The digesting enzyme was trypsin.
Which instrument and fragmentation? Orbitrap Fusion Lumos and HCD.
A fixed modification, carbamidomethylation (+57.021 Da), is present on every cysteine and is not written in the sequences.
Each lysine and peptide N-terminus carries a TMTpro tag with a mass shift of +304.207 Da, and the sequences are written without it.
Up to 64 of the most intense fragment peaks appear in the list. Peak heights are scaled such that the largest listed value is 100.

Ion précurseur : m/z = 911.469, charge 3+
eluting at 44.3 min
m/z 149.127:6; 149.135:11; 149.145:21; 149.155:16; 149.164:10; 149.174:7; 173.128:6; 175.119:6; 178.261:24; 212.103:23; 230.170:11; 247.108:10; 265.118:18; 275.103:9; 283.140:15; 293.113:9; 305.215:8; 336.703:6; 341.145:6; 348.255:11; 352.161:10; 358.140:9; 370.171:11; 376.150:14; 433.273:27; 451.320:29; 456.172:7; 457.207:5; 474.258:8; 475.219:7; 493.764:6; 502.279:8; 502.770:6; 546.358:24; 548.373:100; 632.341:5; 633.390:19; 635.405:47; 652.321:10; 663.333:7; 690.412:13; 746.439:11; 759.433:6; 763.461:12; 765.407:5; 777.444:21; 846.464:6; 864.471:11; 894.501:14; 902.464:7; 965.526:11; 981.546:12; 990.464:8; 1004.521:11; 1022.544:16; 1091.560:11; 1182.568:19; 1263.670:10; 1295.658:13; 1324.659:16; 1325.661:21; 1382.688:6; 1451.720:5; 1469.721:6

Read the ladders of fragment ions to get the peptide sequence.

The neutral mass is 2731.385 Da for the 3+ precursor at m/z 911.469.

y series, reading in from the C-terminus, initial value water plus a proton (19.018):
y1 451.320: +432.302 = K(+304.21)
y2 548.373: +97.053 = P
y3 635.405: +87.032 = S
y4 763.461: +128.056 = Q
y5 894.501: +131.040 = M
y? 1263.670: +369.169 = an unresolved gap
The gap from the last y ion to the whole peptide (MH+) is 1468.72, which corresponds to an unresolved gap

b series read N-terminus first; origin at a proton (1.007):
b1 433.273: +432.266 = Q with the terminal +304.21
b2 546.358: +113.085 = L/I
b3 633.390: +87.032 = S
b4 690.412: +57.022 = G
b5 777.444: +87.032 = S
b6 864.471: +87.027 = S
b7 965.526: +101.055 = T
b8 1022.544: +57.018 = G
b9 1182.568: +160.024 = C(+57.02)
b10 1295.658: +113.090 = L/I
b11 1382.688: +87.030 = S
b12 1469.721: +87.033 = S

Putting the steps together: QLSGSSTGCLSS<369.169>MQSPK. This is not a full sequence. Read L as L or I.

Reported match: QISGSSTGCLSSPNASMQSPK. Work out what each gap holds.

PNAS weighs 369.165, for the gap of 369.169.
Whole peptide: calculated 2731.377 Da, measured 2731.385.

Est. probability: 0.99
Peaks accounted for:
y2 548.37
y3 635.41
y1 451.32
b1 433.27
b2 546.36
internal-PN 212.10
b5 777.44
b9 1182.57
b3 633.39
b8 1022.54
internal-PNA 283.14
y5 894.50
b10 1295.66
b4 690.41
y4 763.46
b7 965.53
y4-NH3 746.44
internal-SPNA 370.17
b6 864.47
y9 1263.67
whole tag 305.22
b11 1382.69
b12 1469.72
b5-H2O 759.43
b6-H2O 846.46
y9²⁺ 632.34
b12-H2O 1451.72